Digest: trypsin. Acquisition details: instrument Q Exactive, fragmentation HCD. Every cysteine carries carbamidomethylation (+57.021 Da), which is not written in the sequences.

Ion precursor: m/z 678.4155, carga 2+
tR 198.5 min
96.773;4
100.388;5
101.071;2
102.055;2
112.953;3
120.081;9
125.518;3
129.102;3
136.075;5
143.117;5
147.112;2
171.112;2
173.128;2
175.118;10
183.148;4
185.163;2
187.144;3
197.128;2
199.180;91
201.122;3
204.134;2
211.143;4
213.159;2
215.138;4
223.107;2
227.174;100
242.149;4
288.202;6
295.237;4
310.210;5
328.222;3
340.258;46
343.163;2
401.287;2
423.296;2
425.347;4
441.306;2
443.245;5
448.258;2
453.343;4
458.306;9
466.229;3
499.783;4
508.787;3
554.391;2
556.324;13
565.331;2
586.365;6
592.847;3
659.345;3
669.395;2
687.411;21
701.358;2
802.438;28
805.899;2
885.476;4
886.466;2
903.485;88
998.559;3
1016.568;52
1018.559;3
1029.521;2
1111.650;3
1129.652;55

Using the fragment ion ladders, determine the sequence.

Precursor m/z = 678.4155, charge = 2+, neutral mass = 1354.816 Da.

y series, read from the C-terminus, beginning at water plus a proton (19.018):
y1 175.118: +156.100 = R
y2 288.202: +113.084 = L/I
y3 401.287: +113.085 = L/I
y4 458.306: +57.019 = G
y5 586.365: +128.059 = Q
y6 687.411: +101.046 = T
y7 802.438: +115.027 = D
y8 903.485: +101.047 = T
y9 1016.568: +113.083 = L/I
y10 1129.652: +113.084 = L/I
Difference between MH+ and the last y ion: 226.17 = perhaps L/I + L/I

The b series goes from the N-terminus, and its starting value is a proton (1.007):
b2 227.174: +226.167 = perhaps L/I + L/I
b3 340.258: +113.084 = L/I
b4 453.343: +113.085 = L/I
b5 554.391: +101.048 = T

That gives {226.167}LLTDTQGLLR; these steps do not settle the rest. L is written for L/I.

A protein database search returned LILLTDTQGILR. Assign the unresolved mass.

226.167 Da is LI, whose residues add up to 226.168.
Peptide mass: 1354.818 Da (calculated).

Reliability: near certain
Annotated peaks:
m/z 101.071: immonium Q
m/z 143.117: internal-GI-28
m/z 171.112: internal-GI
m/z 175.118: y1
m/z 187.144: internal-LT-28
m/z 197.128: internal-LT-18
m/z 199.180: a2
m/z 215.138: internal-LT
m/z 227.174: b2
m/z 288.202: y2
m/z 310.210: internal-LLT-18
m/z 328.222: internal-LLT
m/z 340.258: b3
m/z 401.287: y3
m/z 425.347: a4
m/z 441.306: internal-ILLT
m/z 443.245: y8-18(2+)
m/z 453.343: b4
m/z 458.306: y4
m/z 499.783: y9-18(2+)
m/z 508.787: y9(2+)
m/z 554.391: b5
m/z 556.324: y10-18(2+)
m/z 565.331: y10(2+)
m/z 586.365: y5
m/z 669.395: y6-18
m/z 687.411: y6
m/z 802.438: y7
m/z 885.476: y8-18
m/z 886.466: y8-17
m/z 903.485: y8
m/z 998.559: y9-18
m/z 1016.568: y9
m/z 1111.650: y10-18
m/z 1129.652: y10